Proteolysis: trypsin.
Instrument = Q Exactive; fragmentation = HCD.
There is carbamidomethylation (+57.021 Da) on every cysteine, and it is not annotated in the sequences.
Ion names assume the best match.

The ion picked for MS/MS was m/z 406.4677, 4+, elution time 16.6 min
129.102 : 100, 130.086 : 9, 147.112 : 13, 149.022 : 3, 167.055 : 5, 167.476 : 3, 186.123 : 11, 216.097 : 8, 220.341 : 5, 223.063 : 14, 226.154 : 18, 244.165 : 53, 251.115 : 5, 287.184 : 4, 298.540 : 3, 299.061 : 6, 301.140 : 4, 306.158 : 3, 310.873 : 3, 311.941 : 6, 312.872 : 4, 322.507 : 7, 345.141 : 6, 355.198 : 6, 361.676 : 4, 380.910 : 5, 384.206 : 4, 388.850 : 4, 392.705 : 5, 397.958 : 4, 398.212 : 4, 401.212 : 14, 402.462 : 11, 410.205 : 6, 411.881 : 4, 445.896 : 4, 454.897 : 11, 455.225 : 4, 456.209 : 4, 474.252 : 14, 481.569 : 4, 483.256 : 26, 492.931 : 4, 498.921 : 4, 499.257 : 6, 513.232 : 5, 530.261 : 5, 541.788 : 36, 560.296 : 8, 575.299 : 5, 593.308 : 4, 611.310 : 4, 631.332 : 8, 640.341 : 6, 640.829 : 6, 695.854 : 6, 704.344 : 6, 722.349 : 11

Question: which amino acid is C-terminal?
Residue: lysine (K).

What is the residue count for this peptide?
Residue count: 14.

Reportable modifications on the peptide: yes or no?
Nope.

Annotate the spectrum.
{"129.102": "y1-H2O", "130.086": "y1-NH3", "147.112": "y1", "226.154": "y2-H2O", "244.165": "y2", "306.158": "y5^2+", "322.507": "y8^3+", "345.141": "SQE internal", "355.198": "y3-H2O", "361.676": "y6-H2O^2+", "384.206": "y10^3+", "455.225": "b4-H2O", "456.209": "b4-NH3", "474.252": "y4", "483.256": "y8^2+", "498.921": "y13^3+", "499.257": "y13^3+ 13C", "513.232": "b5-NH3", "530.261": "b5", "575.299": "b10^2+", "593.308": "y5-H2O", "611.310": "y5", "631.332": "y11-H2O^2+", "640.341": "y11^2+", "695.854": "y12-NH3^2+", "722.349": "y6-H2O"}

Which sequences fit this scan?
KSQEGKPKEHTEPK (confident, 99%)